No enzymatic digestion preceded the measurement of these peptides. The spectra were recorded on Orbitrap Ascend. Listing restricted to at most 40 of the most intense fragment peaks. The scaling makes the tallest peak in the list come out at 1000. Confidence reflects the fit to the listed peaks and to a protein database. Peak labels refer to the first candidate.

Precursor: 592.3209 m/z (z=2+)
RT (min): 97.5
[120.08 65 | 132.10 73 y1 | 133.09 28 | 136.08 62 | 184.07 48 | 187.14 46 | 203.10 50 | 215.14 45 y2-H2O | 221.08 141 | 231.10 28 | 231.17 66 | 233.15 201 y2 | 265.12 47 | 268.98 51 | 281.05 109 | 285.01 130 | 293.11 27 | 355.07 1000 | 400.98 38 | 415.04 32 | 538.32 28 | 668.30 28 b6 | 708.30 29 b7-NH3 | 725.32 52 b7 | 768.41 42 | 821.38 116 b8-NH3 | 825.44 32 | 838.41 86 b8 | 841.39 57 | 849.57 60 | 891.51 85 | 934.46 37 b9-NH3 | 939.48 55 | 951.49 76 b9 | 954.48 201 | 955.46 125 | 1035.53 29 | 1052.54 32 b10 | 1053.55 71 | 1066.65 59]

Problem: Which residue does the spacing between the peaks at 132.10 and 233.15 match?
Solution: The peaks are 101.05 apart, matching threonine (T) with residue mass 101.05.

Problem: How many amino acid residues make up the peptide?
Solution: 11 residues.

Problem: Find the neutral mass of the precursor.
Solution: A neutral mass of 1182.627 Da follows from (m/z − 1.00728) × 2.

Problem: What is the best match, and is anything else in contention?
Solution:
#1 NPENNVGLITL, 99%
Looks chimeric with: LPIDVTEGEVI (2+), giving y2 231.17, b5 538.32, b7 768.41, b8 825.44, b9 954.48, b10 1053.55